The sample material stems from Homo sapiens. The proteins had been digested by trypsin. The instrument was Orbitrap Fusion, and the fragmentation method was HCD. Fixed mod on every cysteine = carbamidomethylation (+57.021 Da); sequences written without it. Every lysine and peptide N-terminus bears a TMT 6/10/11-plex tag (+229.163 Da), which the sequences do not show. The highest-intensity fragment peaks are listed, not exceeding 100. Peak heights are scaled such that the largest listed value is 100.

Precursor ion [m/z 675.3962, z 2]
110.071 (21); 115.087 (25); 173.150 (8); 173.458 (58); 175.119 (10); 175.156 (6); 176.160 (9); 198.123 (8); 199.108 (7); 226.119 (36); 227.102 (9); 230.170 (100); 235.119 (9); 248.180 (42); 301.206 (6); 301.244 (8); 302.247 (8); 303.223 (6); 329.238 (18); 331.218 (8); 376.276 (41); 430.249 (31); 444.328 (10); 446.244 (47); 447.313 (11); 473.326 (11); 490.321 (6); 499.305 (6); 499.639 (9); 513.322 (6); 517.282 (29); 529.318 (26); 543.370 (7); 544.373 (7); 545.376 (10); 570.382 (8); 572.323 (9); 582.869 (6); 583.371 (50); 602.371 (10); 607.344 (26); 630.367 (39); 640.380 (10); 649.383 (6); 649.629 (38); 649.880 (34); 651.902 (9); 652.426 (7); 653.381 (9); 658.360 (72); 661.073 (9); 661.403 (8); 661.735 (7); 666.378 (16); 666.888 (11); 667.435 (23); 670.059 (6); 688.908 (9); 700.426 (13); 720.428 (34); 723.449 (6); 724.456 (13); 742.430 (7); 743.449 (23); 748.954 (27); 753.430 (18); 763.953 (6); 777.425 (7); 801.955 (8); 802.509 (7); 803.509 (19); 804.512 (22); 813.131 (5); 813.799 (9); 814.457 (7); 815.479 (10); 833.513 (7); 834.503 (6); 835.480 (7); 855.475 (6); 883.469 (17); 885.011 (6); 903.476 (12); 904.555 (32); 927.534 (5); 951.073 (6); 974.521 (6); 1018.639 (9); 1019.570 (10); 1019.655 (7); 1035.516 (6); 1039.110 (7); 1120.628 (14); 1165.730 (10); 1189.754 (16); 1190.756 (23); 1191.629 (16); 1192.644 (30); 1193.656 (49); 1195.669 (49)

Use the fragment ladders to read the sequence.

In neutral form, the 2+ precursor at m/z 675.3962 has a mass of 1348.778 Da.

y series, read from the C-terminus, starting from water plus a proton (19.018):
y1 376.276: +357.258 = K(+229.16)
y2 447.313: +71.037 = A
y3 607.344: +160.031 = C(+57.02)
y4 720.428: +113.084 = L/I
y5 833.513: +113.085 = L/I
y6 904.555: +71.042 = A
y7 1019.570: +115.015 = D
From the end of the y ladder to the whole peptide (MH+): 330.22 = T with the terminal +229.16

b ladder (N-terminus first), start = proton (1.007):
b1 331.218: +330.211 = T with the terminal +229.16
b2 446.244: +115.026 = D
b3 517.282: +71.038 = A
b4 630.367: +113.085 = L/I
b5 743.449: +113.082 = L/I
b6 903.476: +160.027 = C(+57.02)
b7 974.521: +71.045 = A
(MH+ - H2O) less the final b ion: 357.25 = K(+229.16)

Matched peptide: TDAIICAK. Calculated mass: 1348.779 Da. The ladders do not distinguish L from I.

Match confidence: confident
Fragment ions: tag ion (230.17), a1+ (303.22), b1+ (331.22), y1+ (376.28), b2+ (446.24), y2+ (447.31), b3+ (517.28), a4+ (602.37), y3+ (607.34), b4+ (630.37), precursor-NH3++ (666.89), y4+ (720.43), b5+ (743.45), y5+ (833.51), b6+ (903.48), y6+ (904.56), b7+ (974.52), y7+ (1019.57)